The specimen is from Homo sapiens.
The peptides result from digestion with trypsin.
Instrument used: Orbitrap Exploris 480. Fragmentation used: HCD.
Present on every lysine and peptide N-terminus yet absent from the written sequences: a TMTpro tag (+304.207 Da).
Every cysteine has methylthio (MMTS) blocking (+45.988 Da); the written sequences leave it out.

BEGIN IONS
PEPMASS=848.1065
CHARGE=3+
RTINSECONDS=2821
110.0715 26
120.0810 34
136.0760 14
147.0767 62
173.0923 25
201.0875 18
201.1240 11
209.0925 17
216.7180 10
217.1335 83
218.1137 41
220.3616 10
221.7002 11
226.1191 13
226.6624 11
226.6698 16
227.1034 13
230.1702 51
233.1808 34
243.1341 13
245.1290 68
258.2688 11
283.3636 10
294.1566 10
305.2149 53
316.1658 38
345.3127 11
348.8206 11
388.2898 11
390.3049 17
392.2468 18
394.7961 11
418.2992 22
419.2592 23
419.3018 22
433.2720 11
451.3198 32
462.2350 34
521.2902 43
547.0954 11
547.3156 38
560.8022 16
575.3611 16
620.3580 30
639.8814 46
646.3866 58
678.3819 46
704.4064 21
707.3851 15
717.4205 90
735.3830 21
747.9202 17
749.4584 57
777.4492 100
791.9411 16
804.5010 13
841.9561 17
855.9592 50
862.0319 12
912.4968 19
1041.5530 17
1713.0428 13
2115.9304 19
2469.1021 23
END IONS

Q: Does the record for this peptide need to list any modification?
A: No.

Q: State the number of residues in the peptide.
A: A total of 17 residues.

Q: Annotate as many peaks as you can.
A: 120.0810 F immonium, 147.0767 y1, 201.0875 y2-NH3, 218.1137 y2, 305.2149 cleaved tag, 316.1658 int PFA, 392.2468 b1, 462.2350 y4, 521.2902 b2, 575.3611 b5++, 639.8814 b6++, 704.4064 b7++, 747.9202 b8++, 855.9592 b10++, 912.4968 b11++

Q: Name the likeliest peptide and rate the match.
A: SEPVKEESSELEQPFAQ (99%)

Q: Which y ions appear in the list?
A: y1, y2 and y4.

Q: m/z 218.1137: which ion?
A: Identity of m/z 218.1137: y2 - the last 2 residues (AQ), charge 1+.